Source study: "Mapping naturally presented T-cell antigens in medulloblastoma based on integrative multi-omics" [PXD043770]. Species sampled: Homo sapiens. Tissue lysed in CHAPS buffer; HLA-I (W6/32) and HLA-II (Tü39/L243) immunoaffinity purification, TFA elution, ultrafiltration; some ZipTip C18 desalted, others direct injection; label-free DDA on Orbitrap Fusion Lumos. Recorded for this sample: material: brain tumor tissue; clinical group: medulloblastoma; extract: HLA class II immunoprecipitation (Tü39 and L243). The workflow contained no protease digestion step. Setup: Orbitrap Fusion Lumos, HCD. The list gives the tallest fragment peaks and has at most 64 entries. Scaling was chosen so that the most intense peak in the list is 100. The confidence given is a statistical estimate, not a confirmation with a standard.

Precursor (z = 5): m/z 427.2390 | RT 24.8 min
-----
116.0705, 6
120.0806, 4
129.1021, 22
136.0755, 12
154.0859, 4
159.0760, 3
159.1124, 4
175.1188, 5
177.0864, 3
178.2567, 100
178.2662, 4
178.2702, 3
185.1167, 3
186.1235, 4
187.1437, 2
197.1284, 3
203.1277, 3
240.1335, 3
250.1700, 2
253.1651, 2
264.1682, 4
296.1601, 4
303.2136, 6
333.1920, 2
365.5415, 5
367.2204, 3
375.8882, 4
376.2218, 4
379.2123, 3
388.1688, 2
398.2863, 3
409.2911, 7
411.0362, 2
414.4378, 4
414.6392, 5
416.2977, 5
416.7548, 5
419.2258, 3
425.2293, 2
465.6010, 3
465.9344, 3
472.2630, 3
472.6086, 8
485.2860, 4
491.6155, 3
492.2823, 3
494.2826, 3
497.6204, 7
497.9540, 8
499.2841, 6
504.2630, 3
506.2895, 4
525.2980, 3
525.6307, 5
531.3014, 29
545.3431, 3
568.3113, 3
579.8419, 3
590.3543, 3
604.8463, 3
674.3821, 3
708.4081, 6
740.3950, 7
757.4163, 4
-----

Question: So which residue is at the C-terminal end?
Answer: R, arginine.

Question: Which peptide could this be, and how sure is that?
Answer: IRKEAYVHKSVM(+15.99)EELKR, confident

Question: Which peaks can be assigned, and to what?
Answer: 136.0755 -> immonium Y | 175.1188 -> y1 | 253.1651 -> b2-NH3 | 264.1682 -> b4(2+) | 303.2136 -> y2 | 333.1920 -> b8(3+) | 375.8882 -> b9(3+) | 376.2218 -> b9(3+) iso1 | 379.2123 -> y9(3+) | 398.2863 -> b3 | 414.4378 -> precursor-CH4SO(5+) | 414.6392 -> precursor-CH4SO(5+) iso1 | 416.2977 -> y3 | 472.2630 -> y8-CH4SO(2+) | 499.2841 -> b8(2+) | 504.2630 -> y8(2+) | 545.3431 -> y4 | 568.3113 -> y9(2+) | 674.3821 -> y5 | 757.4163 -> y6-CH4SO

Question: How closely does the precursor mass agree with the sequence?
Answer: m/z (calc) = 427.2387; error = +0.7 ppm.